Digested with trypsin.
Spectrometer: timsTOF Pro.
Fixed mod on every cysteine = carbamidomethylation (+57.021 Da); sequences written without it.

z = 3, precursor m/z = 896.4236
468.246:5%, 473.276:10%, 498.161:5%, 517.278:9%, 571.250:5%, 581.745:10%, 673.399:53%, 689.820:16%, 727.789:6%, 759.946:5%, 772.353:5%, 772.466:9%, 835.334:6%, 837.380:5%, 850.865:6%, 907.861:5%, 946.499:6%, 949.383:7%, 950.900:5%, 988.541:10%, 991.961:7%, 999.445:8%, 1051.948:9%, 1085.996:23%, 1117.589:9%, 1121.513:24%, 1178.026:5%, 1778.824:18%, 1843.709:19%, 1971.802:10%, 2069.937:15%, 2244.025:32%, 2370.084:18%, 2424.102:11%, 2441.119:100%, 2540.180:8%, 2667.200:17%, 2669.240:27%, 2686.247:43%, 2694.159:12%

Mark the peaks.
y4 = 473.28, b5 = 517.28, y6 = 673.40, y7 = 772.47, y9 = 988.54, y17(2+) = 991.96, y19(2+) = 1086.00, y10 = 1117.59, y20(2+) = 1121.51, y15-18 = 1778.82, y18 = 2069.94, y21 = 2370.08, b22-18 = 2424.10, y22 = 2441.12, y23 = 2540.18

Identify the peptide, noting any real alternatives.
FVAQATSEGSHEYYEDTVSLLNAR
Confidence: secure, 99%
Not ruled out: nothing close

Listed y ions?
y4, y6, y7, y9, y10, y17, y18, y19, y20, y21, y22 and y23.

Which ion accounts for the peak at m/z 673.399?
m/z 673.399 is assigned as y6, that is, the last 6 residues (SLLNAR), charge 1+.

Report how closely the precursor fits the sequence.
Calculated m/z: 896.4243; error: -0.8 ppm.

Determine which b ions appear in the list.
b5.